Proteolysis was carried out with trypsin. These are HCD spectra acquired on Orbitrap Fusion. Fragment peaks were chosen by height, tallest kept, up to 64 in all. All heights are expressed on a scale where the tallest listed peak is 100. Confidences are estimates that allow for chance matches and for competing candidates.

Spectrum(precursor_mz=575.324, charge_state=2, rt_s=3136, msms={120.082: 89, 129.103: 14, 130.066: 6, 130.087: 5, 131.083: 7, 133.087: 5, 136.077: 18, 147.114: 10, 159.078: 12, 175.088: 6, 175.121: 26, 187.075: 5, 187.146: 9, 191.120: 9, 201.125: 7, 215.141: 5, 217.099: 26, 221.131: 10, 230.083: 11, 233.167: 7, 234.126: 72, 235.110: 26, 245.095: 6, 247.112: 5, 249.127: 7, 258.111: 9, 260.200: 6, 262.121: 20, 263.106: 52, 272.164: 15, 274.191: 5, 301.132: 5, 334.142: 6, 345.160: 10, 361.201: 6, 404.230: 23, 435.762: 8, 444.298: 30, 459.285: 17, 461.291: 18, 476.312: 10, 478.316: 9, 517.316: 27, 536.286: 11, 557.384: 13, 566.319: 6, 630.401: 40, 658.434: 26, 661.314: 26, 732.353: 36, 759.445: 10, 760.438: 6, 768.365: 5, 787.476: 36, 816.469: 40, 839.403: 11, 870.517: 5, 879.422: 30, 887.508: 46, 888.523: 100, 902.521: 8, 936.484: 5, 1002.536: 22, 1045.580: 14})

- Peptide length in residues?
  Length: 10 residues.

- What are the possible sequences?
  NFTETIGIVR, 0.99

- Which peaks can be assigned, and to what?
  [(175.121, "y1"), (274.191, "y2"), (444.298, "y4"), (557.384, "y5"), (658.434, "y6"), (787.476, "y7"), (888.523, "y8"), (262.121, "b2"), (870.517, "y8-H2O"), (435.762, "y8-H2O^2"), (245.095, "b2-NH3"), (345.160, "b3-H2O"), (234.126, "a2"), (566.319, "parent-H2O^2"), (272.164, "internal TIG"), (120.082, "immonium F")]
Probably co-isolated: FDAGELITQR [z=2] - b2 263.106, b3 334.142, y3 404.230, y4 517.316, y5 630.401, y6 759.445, y7 816.469, y8 887.508, y9 1002.536